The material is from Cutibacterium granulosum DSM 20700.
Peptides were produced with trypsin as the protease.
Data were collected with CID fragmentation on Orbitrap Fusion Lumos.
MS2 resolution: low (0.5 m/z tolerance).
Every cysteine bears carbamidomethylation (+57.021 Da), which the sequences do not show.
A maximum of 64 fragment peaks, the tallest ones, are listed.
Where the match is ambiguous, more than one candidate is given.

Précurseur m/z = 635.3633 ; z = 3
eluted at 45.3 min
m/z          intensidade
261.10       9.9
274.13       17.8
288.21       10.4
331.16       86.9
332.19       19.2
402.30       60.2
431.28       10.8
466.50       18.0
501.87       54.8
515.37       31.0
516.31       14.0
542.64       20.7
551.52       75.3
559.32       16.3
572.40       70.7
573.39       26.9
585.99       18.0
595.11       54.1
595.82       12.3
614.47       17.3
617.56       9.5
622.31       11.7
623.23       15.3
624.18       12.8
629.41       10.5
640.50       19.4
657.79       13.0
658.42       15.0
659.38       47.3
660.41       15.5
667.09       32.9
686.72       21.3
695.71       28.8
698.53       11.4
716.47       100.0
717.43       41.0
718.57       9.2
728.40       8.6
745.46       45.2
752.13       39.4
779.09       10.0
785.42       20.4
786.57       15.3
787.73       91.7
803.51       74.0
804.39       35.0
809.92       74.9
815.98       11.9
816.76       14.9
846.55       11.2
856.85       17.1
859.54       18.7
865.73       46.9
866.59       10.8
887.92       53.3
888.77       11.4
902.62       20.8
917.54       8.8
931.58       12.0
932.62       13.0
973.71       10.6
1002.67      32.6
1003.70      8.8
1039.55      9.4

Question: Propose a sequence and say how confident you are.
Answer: RLVVATYQAVSGSGLAGVR (prob. 99%)

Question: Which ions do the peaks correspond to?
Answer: 274.13 [y2], 331.16 [y3], 402.30 [y4], 466.50 [b8 2+], 501.87 [b9 2+], 515.37 [y5], 516.31 [y5 iso1], 551.52 [y12 2+ or b10 2+], 572.40 [y6], 573.39 [y6 iso1], 585.99 [b11-H2O 2+], 595.11 [b11 2+], 614.47 [b12-H2O 2+], 629.41 [precursor-H2O 3+], 640.50 [b6], 659.38 [y7], 660.41 [y7 iso1], 667.09 [b13 2+], 695.71 [b14 2+], 716.47 [y8], 717.43 [y8 iso1], 752.13 [b15 2+], 787.73 [b16 2+], 803.51 [y9 or b7], 815.98 [b17 2+], 865.73 [b18 2+], 902.62 [y10], 931.58 [b8], 973.71 [y11], 1002.67 [b9], 1003.70 [b9 iso1]

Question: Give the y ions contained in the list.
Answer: y2, y3, y4, y5, y6, y7, y8, y10 and y11.